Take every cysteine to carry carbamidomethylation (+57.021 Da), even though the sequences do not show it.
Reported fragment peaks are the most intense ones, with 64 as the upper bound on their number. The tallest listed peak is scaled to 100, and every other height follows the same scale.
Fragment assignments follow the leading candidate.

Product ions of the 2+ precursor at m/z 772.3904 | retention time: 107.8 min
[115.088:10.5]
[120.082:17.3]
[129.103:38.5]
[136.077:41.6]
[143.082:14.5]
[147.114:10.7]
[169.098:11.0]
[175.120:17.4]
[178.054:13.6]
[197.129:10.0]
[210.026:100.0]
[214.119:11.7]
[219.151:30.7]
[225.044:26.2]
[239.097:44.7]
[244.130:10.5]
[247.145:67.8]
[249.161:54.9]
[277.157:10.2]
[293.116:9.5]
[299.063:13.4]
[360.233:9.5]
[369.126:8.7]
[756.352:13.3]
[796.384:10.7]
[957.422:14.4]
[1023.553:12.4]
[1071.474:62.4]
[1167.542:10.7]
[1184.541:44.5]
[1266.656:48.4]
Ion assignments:
  120.082 Imm-F
  136.077 Imm-Y
  175.120 y1
  219.151 a2
  247.145 b2
  360.233 b3
  756.352 y6
  957.422 y8
  1071.474 y9
  1167.542 y10-NH3
  1184.541 y10
Match: VFILNNSYMGMVR, secure
Mass error: -1.6 ppm | Matched intensity: 41% | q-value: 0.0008 | Observed mass: 1542.766 Da

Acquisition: Proteolytic enzyme: trypsin. These spectra were measured on Q Exactive.